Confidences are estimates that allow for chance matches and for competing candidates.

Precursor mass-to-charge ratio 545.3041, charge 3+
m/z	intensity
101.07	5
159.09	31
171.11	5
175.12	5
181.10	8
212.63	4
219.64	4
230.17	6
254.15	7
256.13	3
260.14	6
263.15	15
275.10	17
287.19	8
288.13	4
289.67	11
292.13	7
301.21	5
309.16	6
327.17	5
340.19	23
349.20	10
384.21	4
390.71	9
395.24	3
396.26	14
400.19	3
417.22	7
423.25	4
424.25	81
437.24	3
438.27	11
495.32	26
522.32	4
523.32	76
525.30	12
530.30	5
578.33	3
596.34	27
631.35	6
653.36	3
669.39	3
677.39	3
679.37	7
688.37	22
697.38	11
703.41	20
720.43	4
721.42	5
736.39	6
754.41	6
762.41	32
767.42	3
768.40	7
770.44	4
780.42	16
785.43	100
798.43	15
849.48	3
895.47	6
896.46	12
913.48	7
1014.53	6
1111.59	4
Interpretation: [TMT6plex]-GHVPTQPGTLNQR
Confidence in the match: 99%
Other possibilities: n/a
Mods: a TMT 6/10/11-plex tag on the N-terminus | Elemental formula: C67[13C]4H117N22[15N]O21 | Backbone bonds with an ion: 11 of 12 | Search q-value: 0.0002 | Order taken from the database: N11-Q12
Fragment matches:
101.07 → immonium Q
175.12 → y1
212.63 → b2²⁺
230.17 → cleaved tag
256.13 → int(PGT)
287.19 → b1
309.16 → int(PTQ-H2O)
327.17 → int(PTQ)
384.21 → y7-H2O²⁺
396.26 → a2
400.19 → y3-NH3
417.22 → y3
424.25 → b2
495.32 → a3
523.32 → b3
530.30 → y4
631.35 → y5
688.37 → y6
703.41 → b5-H2O
721.42 → b5
767.42 → y7-H2O
768.40 → y7-NH3
785.43 → y7
849.48 → b6
895.47 → y8-H2O
896.46 → y8-NH3
913.48 → y8
1014.53 → y9
1111.59 → y10

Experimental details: The sample analysed here came from Canis lupus familiaris. Sample details: strain: MDCK-II. Digested with trypsin. These spectra were measured on Orbitrap Fusion Lumos.